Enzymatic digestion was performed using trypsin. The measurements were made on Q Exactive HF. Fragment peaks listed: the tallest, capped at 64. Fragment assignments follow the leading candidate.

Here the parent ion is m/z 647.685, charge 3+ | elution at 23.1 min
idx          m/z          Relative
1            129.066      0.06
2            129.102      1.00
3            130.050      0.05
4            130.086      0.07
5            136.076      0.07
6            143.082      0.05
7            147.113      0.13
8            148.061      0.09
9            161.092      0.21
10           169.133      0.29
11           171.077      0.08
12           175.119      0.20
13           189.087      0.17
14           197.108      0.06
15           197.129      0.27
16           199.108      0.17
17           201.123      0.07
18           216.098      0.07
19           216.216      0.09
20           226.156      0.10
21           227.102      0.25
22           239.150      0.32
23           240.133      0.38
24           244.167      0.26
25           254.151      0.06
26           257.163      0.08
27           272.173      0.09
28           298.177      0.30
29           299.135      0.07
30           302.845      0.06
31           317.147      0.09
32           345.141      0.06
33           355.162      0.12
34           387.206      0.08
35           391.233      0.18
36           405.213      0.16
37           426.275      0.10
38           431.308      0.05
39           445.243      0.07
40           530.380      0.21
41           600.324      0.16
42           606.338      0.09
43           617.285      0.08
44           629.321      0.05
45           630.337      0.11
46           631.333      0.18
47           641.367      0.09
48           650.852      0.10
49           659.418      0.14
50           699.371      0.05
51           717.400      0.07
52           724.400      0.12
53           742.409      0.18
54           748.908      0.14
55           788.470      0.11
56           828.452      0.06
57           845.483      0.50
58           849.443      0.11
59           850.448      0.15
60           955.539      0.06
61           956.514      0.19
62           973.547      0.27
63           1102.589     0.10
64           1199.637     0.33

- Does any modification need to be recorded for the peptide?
  No, none to report.

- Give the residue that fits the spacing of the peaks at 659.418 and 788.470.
  The separation is 129.052, consistent with glutamate (E) at residue mass 129.043.

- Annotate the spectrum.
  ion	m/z
y1 +K	147.113
y3 +RK	431.308
y4 +V	530.380
y5 +E	659.418
y6 +E	788.470
y7 +G	845.483
y8 +Q	973.547
y9 +E	1102.589
y10 +P	1199.637
y10²⁺	600.324
y11²⁺ +T	650.852
y13²⁺ +PV	748.908
b2 +TS	189.087
b3 +Q	317.147
b4 +K	445.243
b6 +PV	641.367
b7 +T	742.409
y1-H2O	129.102
y1-NH3	130.086
y7-NH3	828.452
y8-H2O	955.539
y8-NH3	956.514
b2-H2O	171.077
b3-H2O	299.135
b7-H2O	724.400
a2	161.092
internal PVT	298.177
internal PEQ	355.162
internal KPVT	426.275

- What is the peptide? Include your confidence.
  TSQKPVTPEQGEEVRKK (secure, 99%)

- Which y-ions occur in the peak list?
  y1, y3, y4, y5, y6, y7, y8, y9, y10, y11 and y13.

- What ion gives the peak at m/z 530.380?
  The peak at m/z 530.380 belongs to y4, i.e. the last 4 residues (VRKK), charge 1+.

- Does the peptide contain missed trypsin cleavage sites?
  2 skipped, after R15 and K16.

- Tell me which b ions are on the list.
  b2, b3, b4, b6 and b7.